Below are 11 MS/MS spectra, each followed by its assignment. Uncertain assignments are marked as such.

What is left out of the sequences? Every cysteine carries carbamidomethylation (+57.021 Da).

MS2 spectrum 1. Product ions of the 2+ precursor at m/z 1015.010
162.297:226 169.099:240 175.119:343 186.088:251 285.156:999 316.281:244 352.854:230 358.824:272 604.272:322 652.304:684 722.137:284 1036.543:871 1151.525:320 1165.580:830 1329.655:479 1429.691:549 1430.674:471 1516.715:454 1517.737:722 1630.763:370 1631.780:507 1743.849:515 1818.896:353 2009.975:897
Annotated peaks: y1 175.119 | y5 652.304 | y9 1036.543 | y10 1165.580 | y12 1429.691 | y13 1516.715 | y14 1630.763 | y15 1743.849 | b2 186.088 | b3 285.156 | y14 isotope 1631.780
Suggested sequence: QGVLNSTYEGTLIFQSDR picked at isotope +1 [near certain]
Molecular formula: C88H138N24O31; From protein: DUF4251 domain-containing protein (SAMN05444388_101621, A0A1M5GYG9); Observed mass: 2028.005 Da (M+1 peak); Order taken from the database: Q1-G2, T7-Y8, G10-I13, F14-D17

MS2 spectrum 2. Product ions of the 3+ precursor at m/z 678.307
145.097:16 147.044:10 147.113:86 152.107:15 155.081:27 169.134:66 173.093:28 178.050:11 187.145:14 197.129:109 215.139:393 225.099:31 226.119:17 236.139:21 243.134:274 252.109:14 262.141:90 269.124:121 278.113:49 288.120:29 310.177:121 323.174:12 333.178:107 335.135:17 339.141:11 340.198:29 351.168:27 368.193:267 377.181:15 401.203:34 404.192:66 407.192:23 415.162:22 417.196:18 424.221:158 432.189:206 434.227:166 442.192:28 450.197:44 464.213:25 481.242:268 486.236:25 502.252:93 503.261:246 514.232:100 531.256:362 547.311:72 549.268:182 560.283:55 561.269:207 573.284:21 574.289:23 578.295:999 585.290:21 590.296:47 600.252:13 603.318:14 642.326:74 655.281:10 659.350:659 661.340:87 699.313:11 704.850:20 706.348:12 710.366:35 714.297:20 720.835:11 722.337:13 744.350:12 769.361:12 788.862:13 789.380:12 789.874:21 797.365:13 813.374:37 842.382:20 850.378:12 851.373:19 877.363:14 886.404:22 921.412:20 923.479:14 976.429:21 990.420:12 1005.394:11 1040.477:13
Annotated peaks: none
Suggested sequence: unidentified
Observed mass: 2031.899 Da

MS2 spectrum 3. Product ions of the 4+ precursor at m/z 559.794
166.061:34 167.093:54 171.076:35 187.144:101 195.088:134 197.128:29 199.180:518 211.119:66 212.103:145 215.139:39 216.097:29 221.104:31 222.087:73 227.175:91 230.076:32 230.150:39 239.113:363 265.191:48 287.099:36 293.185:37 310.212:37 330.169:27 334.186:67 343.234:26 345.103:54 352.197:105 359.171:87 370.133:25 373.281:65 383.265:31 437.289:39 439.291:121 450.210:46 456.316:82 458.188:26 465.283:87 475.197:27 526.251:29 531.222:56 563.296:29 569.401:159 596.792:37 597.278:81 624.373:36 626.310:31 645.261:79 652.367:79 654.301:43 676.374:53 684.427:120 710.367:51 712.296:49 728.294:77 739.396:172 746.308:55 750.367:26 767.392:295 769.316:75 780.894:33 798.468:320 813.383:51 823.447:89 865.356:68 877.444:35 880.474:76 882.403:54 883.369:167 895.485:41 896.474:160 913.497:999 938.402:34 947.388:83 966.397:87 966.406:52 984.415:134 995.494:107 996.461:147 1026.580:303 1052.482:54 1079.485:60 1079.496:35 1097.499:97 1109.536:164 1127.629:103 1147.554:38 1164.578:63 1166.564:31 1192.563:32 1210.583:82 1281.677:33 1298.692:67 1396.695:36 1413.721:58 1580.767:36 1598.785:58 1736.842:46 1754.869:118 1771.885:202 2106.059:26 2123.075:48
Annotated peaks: none
Suggested sequence: unassigned
Observed mass: 2235.147 Da

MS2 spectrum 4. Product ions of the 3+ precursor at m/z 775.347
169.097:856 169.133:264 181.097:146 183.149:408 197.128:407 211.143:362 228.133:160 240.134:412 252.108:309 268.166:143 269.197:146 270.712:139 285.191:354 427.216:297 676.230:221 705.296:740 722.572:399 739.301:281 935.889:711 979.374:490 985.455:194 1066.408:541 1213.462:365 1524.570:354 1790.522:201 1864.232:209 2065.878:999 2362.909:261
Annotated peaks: y6 705.296 | y9 979.374 | y10 1066.408 | y11 1213.462 | y14 1524.570 | y19 2065.878 | b2-H2O 169.097 | b3-H2O 240.134 | int(PV-CO) 169.133 | int(PV) 197.128 | int(APV) 268.166
Suggested sequence: VSAPVVM(ox)VSSHFSGGCPCESGR picked at isotope +1 [very likely]
Molecular formula: C95H151N29O33S3; From protein: Acetylxylan esterase (BKM63_19750, A0A1J7CF87); Observed mass: 2323.019 Da (M+1 peak); Order taken from the database: V1-A3, P4-V8, S9-H11, G14-C16, P17-R22

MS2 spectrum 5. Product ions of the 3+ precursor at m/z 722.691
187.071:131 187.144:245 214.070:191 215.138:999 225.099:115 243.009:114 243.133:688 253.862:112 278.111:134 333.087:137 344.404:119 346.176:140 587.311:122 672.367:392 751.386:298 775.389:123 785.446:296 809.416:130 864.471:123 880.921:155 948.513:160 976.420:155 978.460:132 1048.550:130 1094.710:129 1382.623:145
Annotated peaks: none
Suggested sequence: not identified
Observed mass: 2165.051 Da

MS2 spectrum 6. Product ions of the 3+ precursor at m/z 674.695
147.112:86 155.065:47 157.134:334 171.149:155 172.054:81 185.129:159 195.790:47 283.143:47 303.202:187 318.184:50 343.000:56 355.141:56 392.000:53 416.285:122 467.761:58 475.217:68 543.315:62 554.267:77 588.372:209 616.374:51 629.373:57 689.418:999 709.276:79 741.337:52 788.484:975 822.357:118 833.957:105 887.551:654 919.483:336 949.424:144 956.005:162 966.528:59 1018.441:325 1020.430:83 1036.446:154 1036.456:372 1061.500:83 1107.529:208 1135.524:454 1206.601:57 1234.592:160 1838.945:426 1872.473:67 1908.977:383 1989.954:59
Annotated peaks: y1 147.112 | y3 303.202 | y4 416.285 | y6 588.372 | y7 689.418 | y8 788.484 | y9 887.551 | y18++ 919.483 | y19 1908.977 | b2 185.129 | b9 949.424 | b10 1036.456 | b11 1135.524 | b12 1234.592 | b10-H2O 1018.441 | a2 157.134 | a11 1107.529 | a12 1206.601
Suggested sequence: LAGDAQELESVVVTTALGVK, carrying a sodium ion in place of a proton (+21.982 Da) at an undetermined site [very likely]
From protein: SusC-like TonB-dependent receptor (Fjoh_0403, A5FMY7); Observed mass: 2021.063 Da

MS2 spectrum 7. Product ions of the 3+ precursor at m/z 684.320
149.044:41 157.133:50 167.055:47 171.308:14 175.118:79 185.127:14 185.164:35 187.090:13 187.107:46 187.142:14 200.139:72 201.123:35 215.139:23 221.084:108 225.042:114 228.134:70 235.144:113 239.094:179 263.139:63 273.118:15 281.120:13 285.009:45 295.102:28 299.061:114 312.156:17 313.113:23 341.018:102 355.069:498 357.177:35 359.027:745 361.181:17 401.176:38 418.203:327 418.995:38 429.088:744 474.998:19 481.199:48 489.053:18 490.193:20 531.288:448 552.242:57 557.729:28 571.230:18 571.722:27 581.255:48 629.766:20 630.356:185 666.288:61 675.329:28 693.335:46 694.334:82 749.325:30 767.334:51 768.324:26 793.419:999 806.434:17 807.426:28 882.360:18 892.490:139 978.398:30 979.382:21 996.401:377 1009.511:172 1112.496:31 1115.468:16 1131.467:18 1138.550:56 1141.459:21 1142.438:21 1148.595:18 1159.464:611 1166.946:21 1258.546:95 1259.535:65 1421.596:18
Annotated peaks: y1 175.118 | y3 361.181 | y4 418.203 | y5 531.288 | y6 630.356 | y7 793.419 | y8 892.490 | y12++ 693.335 | b4 481.199 | b5 552.242 | b6 666.288 | b7 767.334 | b8 882.360 | b9 996.401 | b10 1159.464 | b11 1258.546 | b11++ 629.766 | b12 1421.596 | y2-NH3 273.118 | y4-NH3 401.176 | b7-H2O 749.325 | b9-H2O 978.398 | b9-NH3 979.382 | b9-NH3++ 490.193 | b10-H2O 1141.459 | b10-NH3 1142.438 | b10-H2O++ 571.230 | b10-NH3++ 571.722 | a2 187.107 | a10 1131.467 | int(YV-CO) 235.144 | int(YV) 263.139 | int(IGAD) 357.177
Suggested sequence: DVEHANTN(deam)NYVYVIGADR [very likely]; else DVEHANTNN(deam)YVYVIGADR [long shot]
The doubt is over which residue is modified.
Molecular formula: C88H131N25O32; Observed mass: 2049.938 Da; Order taken from the database: D1-H4, A16-D17

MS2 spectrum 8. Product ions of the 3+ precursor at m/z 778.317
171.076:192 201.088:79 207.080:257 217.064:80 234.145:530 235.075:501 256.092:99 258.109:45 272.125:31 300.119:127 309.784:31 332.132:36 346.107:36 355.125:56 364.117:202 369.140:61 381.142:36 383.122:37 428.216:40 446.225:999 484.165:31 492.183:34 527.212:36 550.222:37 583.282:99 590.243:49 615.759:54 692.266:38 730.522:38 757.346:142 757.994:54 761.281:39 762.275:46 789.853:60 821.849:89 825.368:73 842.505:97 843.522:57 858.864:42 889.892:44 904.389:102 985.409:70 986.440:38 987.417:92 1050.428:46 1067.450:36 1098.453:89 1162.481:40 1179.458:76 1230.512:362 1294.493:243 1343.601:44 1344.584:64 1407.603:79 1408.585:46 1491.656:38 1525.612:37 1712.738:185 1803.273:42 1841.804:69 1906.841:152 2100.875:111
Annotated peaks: y2 234.145 | y4 446.225 | y5 583.282 | y7 757.346 | y10 1179.458 | y10++ 590.243 | y11 1294.493 | y12 1407.603 | y15 1712.738 | y16 1841.804 | y18++ 985.409 | b2 235.075 | b3 364.117 | b5 492.183 | b7 692.266 | y4-H2O 428.216 | b2-CH4SO 171.076 | b2-H2O 217.064 | b3-CH4SO 300.119 | b3-H2O 346.107 | b8-H2O 761.281 | a2 207.080 | int(AE) 201.088 | int(EGA) 258.109 | int(AEA) 272.125
Suggested sequence: M(ox)SEGAEASFIDQMM(diox)SSHPDSK [toss-up]; else M(ox)SEGAEASFIDQM(diox)MSSHPDSK [toss-up]
The doubt is over which residue is modified.
Observed mass: 2331.929 Da

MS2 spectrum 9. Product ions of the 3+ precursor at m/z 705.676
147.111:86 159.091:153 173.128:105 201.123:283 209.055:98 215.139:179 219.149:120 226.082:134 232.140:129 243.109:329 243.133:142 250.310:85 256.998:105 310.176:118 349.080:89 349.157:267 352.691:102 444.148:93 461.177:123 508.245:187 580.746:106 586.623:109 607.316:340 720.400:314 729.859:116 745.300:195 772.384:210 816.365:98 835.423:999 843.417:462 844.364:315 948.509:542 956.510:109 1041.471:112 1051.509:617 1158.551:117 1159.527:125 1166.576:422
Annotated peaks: y1 147.111 | y6 772.384 | y7 843.417 | y8 956.510 | y10 1158.551 | b6 745.300 | b7 844.364 | b10 1159.527 | y4-H2O 508.245 | y5-H2O 607.316 | a7 816.365
Suggested sequence: NN(deam)EKEEVISDIAFVEYSK [toss-up]; else N(deam)NEKEEVISDIAFVEYSK [long shot]
The doubt is over which residue is modified.
From protein: CarboxypepD_reg-like domain-containing protein (SAMN05444388_101132, A0A1M5FW68); Observed mass: 2114.006 Da

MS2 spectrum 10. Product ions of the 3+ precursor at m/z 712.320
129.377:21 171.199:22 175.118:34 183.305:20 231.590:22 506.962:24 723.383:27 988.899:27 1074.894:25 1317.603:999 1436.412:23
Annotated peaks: none
Suggested sequence: none found
Observed mass: 2133.938 Da

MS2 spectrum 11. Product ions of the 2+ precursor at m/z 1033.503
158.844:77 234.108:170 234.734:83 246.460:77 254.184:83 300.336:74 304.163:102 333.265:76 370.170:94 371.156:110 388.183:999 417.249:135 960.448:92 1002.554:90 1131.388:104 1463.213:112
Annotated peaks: y2 234.108 | y4 388.183 | b3 304.163 | b4 417.249 | b10 1002.554 | y4-H2O 370.170 | y4-NH3 371.156
Suggested sequence: GFVIVGFPANNFASQEPGTN [very likely]
Molecular formula: C94H136N24O29; Observed mass: 2064.991 Da; Order taken from the database: G1-V3, V5-N10, N11-E16, P17-G18, T19-N20

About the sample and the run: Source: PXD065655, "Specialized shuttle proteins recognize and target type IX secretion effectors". Origin (species): Flavobacterium johnsoniae. Cells cross-linked with DSSO, lysed in DDM, anti-GFP agarose pull-down, short SDS-PAGE stacking, in-gel trypsin digest; nanoLC C18 50 cm, Q Exactive Plus, data-dependent top-10 HCD, label-free quantification. The digest was prepared with trypsin. Mass spectrometer: Q Exactive Plus. Fragment peaks have been charge-reduced to 1+ wherever their charge could be determined.